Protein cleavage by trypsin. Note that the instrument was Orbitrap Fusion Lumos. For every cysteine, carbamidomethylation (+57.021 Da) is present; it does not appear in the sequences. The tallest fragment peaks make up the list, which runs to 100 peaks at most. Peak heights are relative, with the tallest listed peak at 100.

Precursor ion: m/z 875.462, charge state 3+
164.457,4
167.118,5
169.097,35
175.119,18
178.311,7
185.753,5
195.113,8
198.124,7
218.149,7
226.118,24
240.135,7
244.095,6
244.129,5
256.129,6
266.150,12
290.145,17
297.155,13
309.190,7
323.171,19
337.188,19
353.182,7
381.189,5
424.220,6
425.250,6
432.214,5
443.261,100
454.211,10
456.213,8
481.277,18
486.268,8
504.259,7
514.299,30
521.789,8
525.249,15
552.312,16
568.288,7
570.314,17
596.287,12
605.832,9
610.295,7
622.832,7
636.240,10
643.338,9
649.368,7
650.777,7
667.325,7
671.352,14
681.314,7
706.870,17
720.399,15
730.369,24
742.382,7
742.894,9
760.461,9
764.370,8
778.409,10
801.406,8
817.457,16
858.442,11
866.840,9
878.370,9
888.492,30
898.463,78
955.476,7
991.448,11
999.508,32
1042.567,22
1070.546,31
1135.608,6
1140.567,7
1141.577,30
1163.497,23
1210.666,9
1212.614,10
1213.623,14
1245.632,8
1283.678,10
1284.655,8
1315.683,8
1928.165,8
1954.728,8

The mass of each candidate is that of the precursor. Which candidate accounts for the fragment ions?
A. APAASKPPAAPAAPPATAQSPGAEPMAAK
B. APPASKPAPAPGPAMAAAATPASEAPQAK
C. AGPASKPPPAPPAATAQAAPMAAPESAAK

B - APPASKPAPAPGPAMAAAATPASEAPQAK. A count of matched b and y ions gives 4 for A, 29 for B and 7 for C.

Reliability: 0.99
Interpreted peaks:
167.118: internal-PP-CO
169.097: b2
195.113: internal-PP
198.124: internal-PQ-CO
218.149: y2
226.118: internal-PQ
240.135: internal-APA
244.129: internal-AAT
256.129: internal-PAS
266.150: b3
297.155: internal-APQ
309.190: a4
323.171: internal-PAPG
337.188: b4
353.182: internal-PPAS
424.220: b5
425.250: y4-H2O
443.261: y4
454.211: internal-PGPAM
481.277: internal-PPASK
514.299: y5
521.789: b12 2+
525.249: internal-PGPAMA
552.312: b6
570.314: b13 2+
605.832: b14 2+
643.338: y6
649.368: b7
671.352: b15 2+
706.870: b16 2+
720.399: b8
730.369: y7
742.382: b17 2+
801.406: y8
817.457: b9
888.492: b10
898.463: y9
999.508: y10
1042.567: b12
1070.546: y11
1141.577: y12
1210.666: b14
1212.614: y13
1213.623: y13 13C
1283.678: y14